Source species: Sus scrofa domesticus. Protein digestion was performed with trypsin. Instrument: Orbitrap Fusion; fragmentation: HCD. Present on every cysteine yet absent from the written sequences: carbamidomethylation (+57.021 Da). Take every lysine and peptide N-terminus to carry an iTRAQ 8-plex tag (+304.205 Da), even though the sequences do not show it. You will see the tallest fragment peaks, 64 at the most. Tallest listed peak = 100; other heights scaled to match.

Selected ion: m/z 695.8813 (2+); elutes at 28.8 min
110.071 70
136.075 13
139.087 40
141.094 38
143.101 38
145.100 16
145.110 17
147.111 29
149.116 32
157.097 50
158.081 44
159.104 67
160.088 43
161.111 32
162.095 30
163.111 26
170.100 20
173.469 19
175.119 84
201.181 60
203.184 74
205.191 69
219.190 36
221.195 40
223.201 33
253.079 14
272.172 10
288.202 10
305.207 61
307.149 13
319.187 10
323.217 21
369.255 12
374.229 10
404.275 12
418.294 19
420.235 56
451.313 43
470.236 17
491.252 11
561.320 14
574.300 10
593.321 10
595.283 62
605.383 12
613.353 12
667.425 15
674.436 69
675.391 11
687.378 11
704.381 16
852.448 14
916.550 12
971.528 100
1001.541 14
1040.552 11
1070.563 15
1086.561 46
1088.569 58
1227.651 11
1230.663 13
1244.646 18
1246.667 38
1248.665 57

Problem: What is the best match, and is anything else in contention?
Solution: N[Deamidated]GINISPSQR
Match probability: 99%
Close rivals: none found

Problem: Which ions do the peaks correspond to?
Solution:
y1+ 175.119
y5+ 574.300
y6+ 687.378
y9+ 971.528
b1+ 420.235
b4+ 704.381
b7+ 1001.541
b8+ 1088.569
y4-NH3+ 470.236
b8-H2O+ 1070.563

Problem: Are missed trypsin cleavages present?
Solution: Missed cleavages: none.